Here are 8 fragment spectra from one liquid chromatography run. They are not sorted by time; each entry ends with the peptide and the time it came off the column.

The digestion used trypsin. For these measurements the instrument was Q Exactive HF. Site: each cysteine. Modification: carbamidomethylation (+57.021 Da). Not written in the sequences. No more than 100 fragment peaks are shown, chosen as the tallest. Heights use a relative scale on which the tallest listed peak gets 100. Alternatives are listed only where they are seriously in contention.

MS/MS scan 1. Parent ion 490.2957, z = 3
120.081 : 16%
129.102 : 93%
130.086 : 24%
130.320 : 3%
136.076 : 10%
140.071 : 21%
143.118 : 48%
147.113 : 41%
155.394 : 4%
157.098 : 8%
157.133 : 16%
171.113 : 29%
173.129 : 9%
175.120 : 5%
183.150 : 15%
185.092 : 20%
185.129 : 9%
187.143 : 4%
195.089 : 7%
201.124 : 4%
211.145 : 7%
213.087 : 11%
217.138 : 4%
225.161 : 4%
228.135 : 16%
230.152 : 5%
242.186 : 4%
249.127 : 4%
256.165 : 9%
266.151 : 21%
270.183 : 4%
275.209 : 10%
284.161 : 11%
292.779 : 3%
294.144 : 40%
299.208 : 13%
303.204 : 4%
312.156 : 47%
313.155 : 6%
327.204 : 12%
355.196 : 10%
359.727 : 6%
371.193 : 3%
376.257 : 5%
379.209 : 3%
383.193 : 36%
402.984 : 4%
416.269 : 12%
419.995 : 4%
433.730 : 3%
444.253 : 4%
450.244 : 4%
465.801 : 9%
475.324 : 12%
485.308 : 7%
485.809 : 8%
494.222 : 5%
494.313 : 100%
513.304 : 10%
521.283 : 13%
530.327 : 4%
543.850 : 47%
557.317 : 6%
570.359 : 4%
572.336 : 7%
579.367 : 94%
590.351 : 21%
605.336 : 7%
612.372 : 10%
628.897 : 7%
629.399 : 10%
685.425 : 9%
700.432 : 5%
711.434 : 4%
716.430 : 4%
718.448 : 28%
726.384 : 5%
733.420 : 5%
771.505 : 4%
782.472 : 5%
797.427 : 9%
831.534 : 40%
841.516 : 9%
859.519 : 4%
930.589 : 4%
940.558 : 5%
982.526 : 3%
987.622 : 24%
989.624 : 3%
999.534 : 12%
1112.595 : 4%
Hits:
  (-17.03)-QTVAVGVIKDVTKK (confidence 99%)
Explained peaks: 129.102 y1-H2O, 130.086 y1-NH3, 143.118 internal-VA-CO, 147.113 y1, 157.098 internal-VG, 171.113 internal-VA, 173.129 internal-TV-CO, 185.092 a2, 201.124 internal-TV, 213.087 b2, 228.135 internal-AVG, 230.152 internal-TK, 242.186 internal-IK, 256.165 internal-VGV, 270.183 internal-VAV, 275.209 y2, 284.161 a3, 294.144 b3-H2O, 312.156 b3, 327.204 internal-VAVG, 355.196 a4, 359.727 y6²⁺, 376.257 y3, 383.193 b4, 416.269 y7²⁺, 465.801 y8²⁺, 475.324 y4, 485.308 y9-H2O²⁺, 485.809 y9-H2O²⁺ isotope, 494.313 y9²⁺, 543.850 y10²⁺, 570.359 y11-H2O²⁺, 572.336 y5-H2O, 579.367 y11²⁺, 590.351 y5, 628.897 y12²⁺, 629.399 y12²⁺ isotope, 700.432 y6-H2O, 718.448 y6, 733.420 b8-H2O, 831.534 y7, 987.622 y9
tR = 57.9 min

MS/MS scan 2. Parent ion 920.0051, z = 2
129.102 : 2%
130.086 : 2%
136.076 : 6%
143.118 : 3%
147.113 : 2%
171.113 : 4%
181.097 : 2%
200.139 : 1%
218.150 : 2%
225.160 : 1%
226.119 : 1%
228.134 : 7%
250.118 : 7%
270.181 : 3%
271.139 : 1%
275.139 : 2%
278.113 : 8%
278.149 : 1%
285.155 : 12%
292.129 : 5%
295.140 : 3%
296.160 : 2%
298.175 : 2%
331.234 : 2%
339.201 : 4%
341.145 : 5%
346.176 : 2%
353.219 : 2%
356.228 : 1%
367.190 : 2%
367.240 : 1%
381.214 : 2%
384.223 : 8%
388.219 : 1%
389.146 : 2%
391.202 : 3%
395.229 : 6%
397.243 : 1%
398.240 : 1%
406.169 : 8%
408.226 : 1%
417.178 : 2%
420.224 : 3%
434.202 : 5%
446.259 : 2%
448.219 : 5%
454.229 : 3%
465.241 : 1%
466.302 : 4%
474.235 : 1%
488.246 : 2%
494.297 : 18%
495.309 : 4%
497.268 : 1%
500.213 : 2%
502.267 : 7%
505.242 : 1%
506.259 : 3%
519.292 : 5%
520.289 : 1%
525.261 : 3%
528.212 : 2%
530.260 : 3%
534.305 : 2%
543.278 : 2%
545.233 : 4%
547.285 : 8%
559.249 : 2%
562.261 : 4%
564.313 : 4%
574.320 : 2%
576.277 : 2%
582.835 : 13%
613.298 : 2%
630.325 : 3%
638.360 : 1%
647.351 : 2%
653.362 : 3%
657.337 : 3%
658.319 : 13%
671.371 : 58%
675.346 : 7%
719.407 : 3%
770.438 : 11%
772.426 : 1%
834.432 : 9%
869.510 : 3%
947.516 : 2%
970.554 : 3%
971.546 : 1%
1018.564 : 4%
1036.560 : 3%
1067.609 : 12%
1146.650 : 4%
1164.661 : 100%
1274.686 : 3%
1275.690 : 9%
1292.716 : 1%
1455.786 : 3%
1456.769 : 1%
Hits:
  VGINYQPPTVVPGADLAK (confidence 99%)
Explained peaks: 129.102 a2, 130.086 y1-NH3, 136.076 immonium Y, 143.118 internal-GI-CO, 147.113 y1, 171.113 internal-GI, 200.139 y2-H2O, 218.150 y2, 226.119 internal-QP, 228.134 internal-IN, 250.118 internal-NY-CO, 270.181 b3, 278.113 internal-NY, 278.149 internal-PPT-H2O, 285.155 internal-GIN, 292.129 internal-YQ, 296.160 internal-PPT, 298.175 internal-PTV, 331.234 y3, 341.145 internal-PGAD, 353.219 internal-VVPG, 356.228 a4, 384.223 b4, 395.229 internal-PPTV, 397.243 internal-PTVV, 406.169 internal-NYQ, 446.259 y4, 448.219 internal-GINY, 454.229 internal-PGADL, 494.297 internal-PPTVV, 519.292 a5, 530.260 b5-NH3, 534.305 y11²⁺, 547.285 b5, 574.320 y6, 582.835 y12²⁺, 647.351 a6, 653.362 y7-H2O, 657.337 b6-H2O, 658.319 b6-NH3, 671.371 y7, 675.346 b6, 770.438 y8, 869.510 y9, 970.554 y10, 1067.609 y11, 1146.650 y12-H2O, 1164.661 y12, 1275.690 y13-NH3, 1292.716 y13, 1455.786 y14
tR = 80.6 min

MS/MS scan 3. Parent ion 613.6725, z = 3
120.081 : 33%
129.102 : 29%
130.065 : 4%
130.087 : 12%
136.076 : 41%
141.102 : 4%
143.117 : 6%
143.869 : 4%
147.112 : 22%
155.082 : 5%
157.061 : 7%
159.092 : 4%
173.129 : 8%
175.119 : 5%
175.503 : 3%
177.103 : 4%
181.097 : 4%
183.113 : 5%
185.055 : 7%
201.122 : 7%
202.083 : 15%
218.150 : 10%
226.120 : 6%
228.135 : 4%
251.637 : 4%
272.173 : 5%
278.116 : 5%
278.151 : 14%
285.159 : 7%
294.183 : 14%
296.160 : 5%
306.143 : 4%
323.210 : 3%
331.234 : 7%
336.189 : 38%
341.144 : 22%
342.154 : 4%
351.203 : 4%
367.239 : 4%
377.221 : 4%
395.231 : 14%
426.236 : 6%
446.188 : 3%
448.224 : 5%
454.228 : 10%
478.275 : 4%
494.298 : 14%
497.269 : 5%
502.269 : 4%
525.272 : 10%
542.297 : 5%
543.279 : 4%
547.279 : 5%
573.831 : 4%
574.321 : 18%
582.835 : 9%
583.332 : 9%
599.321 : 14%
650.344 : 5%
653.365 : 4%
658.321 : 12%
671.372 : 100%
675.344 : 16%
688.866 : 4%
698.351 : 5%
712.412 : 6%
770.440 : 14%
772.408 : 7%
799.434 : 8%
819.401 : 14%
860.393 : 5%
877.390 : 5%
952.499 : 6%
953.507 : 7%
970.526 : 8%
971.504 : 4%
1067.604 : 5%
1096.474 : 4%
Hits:
  VGINYQPPTVVPGADLAK (confidence 99%)
Explained peaks: 129.102 a2, 130.087 y1-NH3, 136.076 immonium Y, 147.112 y1, 155.082 internal-PG, 201.122 y2-NH3, 218.150 y2, 226.120 internal-QP, 228.135 internal-IN, 278.116 internal-NY, 278.151 internal-PPT-H2O, 296.160 internal-PPT, 331.234 y3, 336.189 y7²⁺, 341.144 internal-PGAD, 395.231 internal-PPTV, 454.228 internal-PGADL, 494.298 internal-PPTVV, 573.831 y12-H2O²⁺, 574.321 y6, 582.835 y12²⁺, 583.332 y12²⁺ isotope, 653.365 y7-H2O, 658.321 b6-NH3, 671.372 y7, 675.344 b6, 770.440 y8, 1067.604 y11
tR = 80.7 min

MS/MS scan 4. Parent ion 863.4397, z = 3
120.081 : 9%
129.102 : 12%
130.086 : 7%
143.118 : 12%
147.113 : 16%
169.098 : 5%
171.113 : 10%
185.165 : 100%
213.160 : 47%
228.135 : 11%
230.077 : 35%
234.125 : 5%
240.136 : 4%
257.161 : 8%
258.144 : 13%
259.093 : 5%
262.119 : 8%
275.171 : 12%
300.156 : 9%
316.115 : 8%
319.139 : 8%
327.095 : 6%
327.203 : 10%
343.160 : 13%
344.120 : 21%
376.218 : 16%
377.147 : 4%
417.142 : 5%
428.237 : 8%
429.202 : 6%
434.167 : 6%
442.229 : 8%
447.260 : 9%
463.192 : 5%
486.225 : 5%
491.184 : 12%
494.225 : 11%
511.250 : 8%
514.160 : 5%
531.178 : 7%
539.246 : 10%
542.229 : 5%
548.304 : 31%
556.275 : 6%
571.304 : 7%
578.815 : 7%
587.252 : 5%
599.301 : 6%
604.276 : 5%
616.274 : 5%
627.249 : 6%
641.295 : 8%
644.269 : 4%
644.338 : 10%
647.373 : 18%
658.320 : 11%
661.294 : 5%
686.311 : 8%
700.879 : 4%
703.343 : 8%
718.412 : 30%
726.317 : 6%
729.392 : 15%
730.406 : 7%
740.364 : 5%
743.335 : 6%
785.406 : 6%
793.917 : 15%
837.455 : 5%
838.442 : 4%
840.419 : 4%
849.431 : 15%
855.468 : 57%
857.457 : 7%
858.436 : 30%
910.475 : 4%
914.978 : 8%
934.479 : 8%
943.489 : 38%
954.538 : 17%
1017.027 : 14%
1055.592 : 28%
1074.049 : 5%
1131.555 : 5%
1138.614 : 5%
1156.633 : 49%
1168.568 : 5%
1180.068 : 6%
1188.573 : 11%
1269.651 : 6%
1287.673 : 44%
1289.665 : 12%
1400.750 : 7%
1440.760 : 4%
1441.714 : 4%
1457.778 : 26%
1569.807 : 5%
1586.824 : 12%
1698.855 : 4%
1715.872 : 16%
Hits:
  VLNDNFGIEEGLMTTVHAVTATQK (confidence 99%)
Explained peaks: 120.081 immonium F, 129.102 y1-H2O, 130.086 y1-NH3, 143.118 internal-GI-CO, 147.113 y1, 171.113 internal-GI, 185.165 a2, 213.160 b2, 228.135 internal-LN, 230.077 internal-ND, 234.125 internal-NF-CO, 257.161 y2-H2O, 258.144 y2-NH3, 259.093 internal-EE, 262.119 internal-NF, 275.171 y2, 300.156 internal-GIE, 316.115 internal-EEG, 319.139 internal-NFG, 327.203 b3, 343.160 internal-LND, 344.120 internal-NDN, 376.218 y3, 377.147 internal-DNF, 428.237 y8²⁺, 434.167 internal-DNFG, 442.229 b4, 447.260 y4, 539.246 b5-NH3, 548.304 y5, 556.275 b5, 578.815 y11²⁺, 644.338 y12²⁺, 647.373 y6, 686.311 b6-NH3, 700.879 y13²⁺, 703.343 b6, 718.412 y7, 729.392 y14²⁺, 743.335 b7-NH3, 785.406 y15-NH3²⁺, 793.917 y15²⁺, 837.455 y8-H2O, 838.442 y8-NH3, 849.431 y16-H2O²⁺, 855.468 y8, 858.436 y16²⁺, 914.978 y17²⁺, 934.479 y18-H2O²⁺, 943.489 y18²⁺, 954.538 y9, 1017.027 y19²⁺, 1055.592 y10, 1074.049 y20²⁺, 1131.555 y21²⁺, 1138.614 y11-H2O, 1156.633 y11, 1180.068 y22-NH3²⁺, 1269.651 y12-H2O, 1287.673 y12, 1400.750 y13, 1440.760 y14-NH3, 1457.778 y14, 1569.807 y15-NH3, 1586.824 y15, 1698.855 y16-NH3, 1715.872 y16
tR = 107.4 min

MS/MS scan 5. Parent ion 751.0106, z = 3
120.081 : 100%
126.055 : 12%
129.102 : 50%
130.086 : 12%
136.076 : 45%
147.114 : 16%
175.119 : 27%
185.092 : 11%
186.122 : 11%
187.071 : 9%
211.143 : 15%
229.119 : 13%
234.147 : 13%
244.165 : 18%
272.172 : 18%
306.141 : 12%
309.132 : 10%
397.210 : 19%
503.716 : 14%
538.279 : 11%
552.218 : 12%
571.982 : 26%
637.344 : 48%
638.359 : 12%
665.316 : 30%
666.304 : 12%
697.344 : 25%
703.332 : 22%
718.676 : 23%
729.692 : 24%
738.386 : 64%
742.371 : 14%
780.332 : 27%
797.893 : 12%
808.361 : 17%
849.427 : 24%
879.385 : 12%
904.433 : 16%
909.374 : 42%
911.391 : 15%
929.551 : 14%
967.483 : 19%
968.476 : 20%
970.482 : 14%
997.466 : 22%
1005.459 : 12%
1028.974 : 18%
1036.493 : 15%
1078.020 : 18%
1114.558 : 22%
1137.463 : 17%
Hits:
  NGHNEIDEPMFTQPLMYSK (confidence 99%)
Explained peaks: 120.081 immonium F, 129.102 y1-H2O, 130.086 y1-NH3, 136.076 immonium Y, 147.114 y1, 211.143 internal-PL, 229.119 internal-ID, 234.147 y2, 309.132 b3, 397.210 y3, 503.716 b9²⁺, 552.218 b5, 738.386 y6, 780.332 b7, 849.427 y7-NH3, 909.374 b8, 967.483 y8, 1114.558 y9, 1137.463 b10
tR = 75.1 min

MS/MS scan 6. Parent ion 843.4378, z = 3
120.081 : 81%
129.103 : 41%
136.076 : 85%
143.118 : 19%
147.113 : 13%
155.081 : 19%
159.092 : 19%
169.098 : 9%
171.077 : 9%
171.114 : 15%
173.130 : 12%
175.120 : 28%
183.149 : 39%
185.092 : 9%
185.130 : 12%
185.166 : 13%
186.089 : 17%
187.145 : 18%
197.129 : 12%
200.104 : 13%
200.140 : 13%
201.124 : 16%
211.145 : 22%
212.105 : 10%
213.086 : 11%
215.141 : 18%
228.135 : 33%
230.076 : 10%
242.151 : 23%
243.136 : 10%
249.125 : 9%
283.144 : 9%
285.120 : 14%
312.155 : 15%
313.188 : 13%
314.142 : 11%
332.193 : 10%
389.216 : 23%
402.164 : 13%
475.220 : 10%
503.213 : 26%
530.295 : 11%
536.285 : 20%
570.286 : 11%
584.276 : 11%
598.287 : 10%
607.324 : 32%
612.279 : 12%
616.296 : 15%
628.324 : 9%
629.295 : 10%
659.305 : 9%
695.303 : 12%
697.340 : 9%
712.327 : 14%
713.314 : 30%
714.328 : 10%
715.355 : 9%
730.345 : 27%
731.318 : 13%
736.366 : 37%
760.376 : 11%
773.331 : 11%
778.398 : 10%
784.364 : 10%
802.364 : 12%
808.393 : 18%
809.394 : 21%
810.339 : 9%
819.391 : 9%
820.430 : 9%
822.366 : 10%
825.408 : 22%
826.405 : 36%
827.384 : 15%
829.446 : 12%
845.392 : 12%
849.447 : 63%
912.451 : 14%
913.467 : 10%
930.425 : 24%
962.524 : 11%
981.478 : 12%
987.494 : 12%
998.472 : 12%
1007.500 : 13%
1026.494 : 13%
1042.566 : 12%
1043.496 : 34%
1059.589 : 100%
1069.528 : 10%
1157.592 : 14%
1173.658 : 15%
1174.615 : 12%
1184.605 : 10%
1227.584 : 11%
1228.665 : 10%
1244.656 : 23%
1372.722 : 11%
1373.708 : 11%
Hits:
  GGSTGELEAQLLQANPILEAFGNAK (confidence 99%)
Explained peaks: 120.081 immonium F, 129.103 y1-H2O, 147.113 y1, 200.140 y2-H2O, 201.124 y2-NH3, 285.120 b4-H2O, 313.188 internal-AQL, 332.193 y3, 389.216 y4, 530.295 y10²⁺, 536.285 y5, 584.276 b7-H2O, 607.324 y6, 713.314 b8-H2O, 731.318 b8, 736.366 y7, 802.364 b9, 849.447 y8, 930.425 b10, 962.524 y9, 1026.494 b11-NH3, 1042.566 y10-NH3, 1043.496 b11, 1059.589 y10, 1244.656 y12, 1372.722 y13
tR = 121.9 min

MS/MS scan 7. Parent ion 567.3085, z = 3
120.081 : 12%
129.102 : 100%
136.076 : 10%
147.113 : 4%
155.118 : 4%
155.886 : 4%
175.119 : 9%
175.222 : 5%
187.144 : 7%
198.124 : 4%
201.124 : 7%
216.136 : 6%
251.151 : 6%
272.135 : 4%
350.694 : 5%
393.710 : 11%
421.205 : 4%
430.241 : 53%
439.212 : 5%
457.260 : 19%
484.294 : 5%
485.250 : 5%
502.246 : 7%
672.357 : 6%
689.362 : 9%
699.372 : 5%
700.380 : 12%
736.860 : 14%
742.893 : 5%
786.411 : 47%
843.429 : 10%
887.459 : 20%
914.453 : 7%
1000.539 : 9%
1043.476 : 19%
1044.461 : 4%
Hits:
  SKSLFHITPGSEQIR (confidence 99%)
Explained peaks: 120.081 immonium F, 175.119 y1, 198.124 b2-H2O, 216.136 b2, 350.694 b6²⁺, 393.710 y7²⁺, 485.250 internal-SLFH, 689.362 y6, 699.372 y12²⁺, 700.380 b6, 742.893 y13²⁺, 786.411 y7, 887.459 y8, 1000.539 y9
tR = 39.8 min

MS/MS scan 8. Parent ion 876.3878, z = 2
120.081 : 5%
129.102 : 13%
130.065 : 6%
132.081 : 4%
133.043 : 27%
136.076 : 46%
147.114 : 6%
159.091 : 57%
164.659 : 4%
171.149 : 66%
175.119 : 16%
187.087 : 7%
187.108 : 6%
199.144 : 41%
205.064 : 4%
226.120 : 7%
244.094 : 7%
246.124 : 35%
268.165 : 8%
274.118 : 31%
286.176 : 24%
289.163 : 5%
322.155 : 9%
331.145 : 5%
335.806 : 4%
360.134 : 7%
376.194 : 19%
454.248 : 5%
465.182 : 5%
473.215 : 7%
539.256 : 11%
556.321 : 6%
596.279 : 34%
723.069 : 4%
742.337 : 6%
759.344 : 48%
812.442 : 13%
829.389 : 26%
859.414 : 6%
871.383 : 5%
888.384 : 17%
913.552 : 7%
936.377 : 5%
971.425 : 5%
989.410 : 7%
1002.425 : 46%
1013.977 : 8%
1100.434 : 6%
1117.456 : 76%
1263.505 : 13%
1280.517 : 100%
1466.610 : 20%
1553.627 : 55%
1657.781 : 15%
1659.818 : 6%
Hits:
  VVSWYDNEYGYSNR (confidence 99%)
Explained peaks: 136.076 immonium Y, 159.091 immonium W, 171.149 a2, 175.119 y1, 187.108 internal-VS, 199.144 b2, 244.094 internal-NE, 246.124 internal-SW-CO, 268.165 b3-H2O, 274.118 internal-SW, 286.176 b3, 289.163 y2, 376.194 y3, 454.248 b4-H2O, 539.256 y4, 596.279 y5, 759.344 y6, 888.384 y7, 1002.425 y8, 1100.434 y9-NH3, 1117.456 y9, 1280.517 y10, 1466.610 y11, 1553.627 y12
tR = 65.6 min